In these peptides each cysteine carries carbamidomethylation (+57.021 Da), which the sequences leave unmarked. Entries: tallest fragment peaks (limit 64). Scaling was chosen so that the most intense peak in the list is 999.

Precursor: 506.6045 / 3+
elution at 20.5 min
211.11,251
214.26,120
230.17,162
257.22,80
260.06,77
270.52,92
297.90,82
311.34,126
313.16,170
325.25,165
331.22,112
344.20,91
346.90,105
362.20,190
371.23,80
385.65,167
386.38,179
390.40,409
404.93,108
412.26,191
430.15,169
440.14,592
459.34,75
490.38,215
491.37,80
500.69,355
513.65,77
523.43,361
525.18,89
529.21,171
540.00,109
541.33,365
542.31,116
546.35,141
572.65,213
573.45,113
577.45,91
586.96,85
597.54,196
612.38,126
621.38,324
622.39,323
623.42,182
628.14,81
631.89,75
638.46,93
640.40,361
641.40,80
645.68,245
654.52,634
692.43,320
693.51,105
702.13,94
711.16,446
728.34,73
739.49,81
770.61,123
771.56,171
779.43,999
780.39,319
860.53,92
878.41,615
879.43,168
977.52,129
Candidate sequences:
* PLNDTVVSAMKQSK | very strong
Elemental formula: C64H112N18O22S; Calculated mass: 1516.7919 Da; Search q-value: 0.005; From protein: Myosin-4 (unc-54, P02566); Organism: Caenorhabditis elegans; Residues the ladder does not order: Q12-K14
Assigned peaks:
| m/z | ion |
|---|---|
| 362.20 | y3 |
| 490.38 | y4 |
| 621.38 | y5 |
| 311.34 | y5^2+ |
| 692.43 | y6 |
| 346.90 | y6^2+ |
| 779.43 | y7 |
| 390.40 | y7^2+ |
| 878.41 | y8 |
| 977.52 | y9 |
| 540.00 | y10^2+ |
| 597.54 | y11^2+ |
| 654.52 | y12^2+ |
| 711.16 | y13^2+ |
| 211.11 | b2 |
| 325.25 | b3 |
| 541.33 | b5 |
| 640.40 | b6 |
| 739.49 | b7 |
| 344.20 | y3-18 |
| 860.53 | y8-18 |
| 404.93 | b8-18^2+ |
| 412.26 | a4 |
| 612.38 | a6 |
| 500.69 | parent-18^3+ |
| 491.37 | y4 13C |
| 542.31 | b5 13C |
| 641.40 | b6 13C |
| 693.51 | y6 13C |
| 780.39 | y7 13C |
| 879.43 | y8 13C |

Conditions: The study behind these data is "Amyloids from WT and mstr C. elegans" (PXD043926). The sample was taken from Caenorhabditis elegans. Experimental condition: strain: N2; genotype: wild type; material: whole worms; time: young adult; extract: amyloid enrichment (water-recovered, NaCl-precipitated insoluble fraction). The proteins were cleaved with trypsin. Instrument and fragmentation method: Orbitrap Fusion Lumos, HCD. The fragment scans are low resolution (about ±0.5 m/z).